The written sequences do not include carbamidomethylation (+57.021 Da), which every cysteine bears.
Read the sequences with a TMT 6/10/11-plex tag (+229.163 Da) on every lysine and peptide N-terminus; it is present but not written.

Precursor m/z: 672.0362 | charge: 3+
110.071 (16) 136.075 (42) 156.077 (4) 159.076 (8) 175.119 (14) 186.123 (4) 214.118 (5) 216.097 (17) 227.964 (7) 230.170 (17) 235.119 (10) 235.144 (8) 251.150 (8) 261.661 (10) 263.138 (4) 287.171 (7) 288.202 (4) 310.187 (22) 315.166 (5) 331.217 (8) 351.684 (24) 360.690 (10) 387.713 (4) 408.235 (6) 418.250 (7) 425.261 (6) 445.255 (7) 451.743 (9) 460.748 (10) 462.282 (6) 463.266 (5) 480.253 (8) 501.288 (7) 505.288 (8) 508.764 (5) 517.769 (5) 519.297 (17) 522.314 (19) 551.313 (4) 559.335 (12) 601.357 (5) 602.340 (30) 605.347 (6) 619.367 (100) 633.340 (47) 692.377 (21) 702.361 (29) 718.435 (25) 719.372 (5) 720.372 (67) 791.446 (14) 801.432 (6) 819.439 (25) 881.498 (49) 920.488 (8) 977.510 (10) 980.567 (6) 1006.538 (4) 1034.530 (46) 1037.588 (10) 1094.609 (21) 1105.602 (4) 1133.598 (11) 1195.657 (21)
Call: TSTNSVTGGVYVPPHLR
Conf.: secure
Other possibilities: none
Mods: only the fixed ones | Error: +1.1 ppm | Share of listed intensity explained: 86% | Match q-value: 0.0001 | Neutral mass: 2013.087 Da | Residues the ladder does not order: none
Peak identities: y1 (175.119) | y2 (288.202) | y3 (425.261) | y4 (522.314) | y4++ (261.661) | y5 (619.367) | y5++ (310.187) | y6 (718.435) | y7 (881.498) | y8 (980.567) | y9 (1037.588) | y10 (1094.609) | y11 (1195.657) | b1 (331.217) | b2 (418.250) | b3 (519.297) | b4 (633.340) | b5 (720.372) | b6 (819.439) | b7 (920.488) | b8 (977.510) | b9 (1034.530) | b10 (1133.598) | y3-NH3 (408.235) | y4-NH3 (505.288) | y5-NH3 (602.340) | b3-H2O (501.288) | b5-H2O (702.361) | b6-H2O (801.432) | a4 (605.347) | a5 (692.377) | a6 (791.446) | a9 (1006.538) | a10 (1105.602) | internal-TG (159.076) | internal-GGV (214.118) | internal-TN (216.097) | internal-PH (235.119) | internal-VY-CO (235.144) | internal-HL (251.150) | internal-VY (263.138) | internal-VTGG (315.166) | internal-PPHL (445.255) | H immonium (110.071) | Y immonium (136.075) | intact tag (230.170)

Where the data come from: Organism: Drosophila melanogaster. The proteins had been digested by trypsin. The measurements used Orbitrap Fusion as the mass spectrometer and HCD for fragmentation.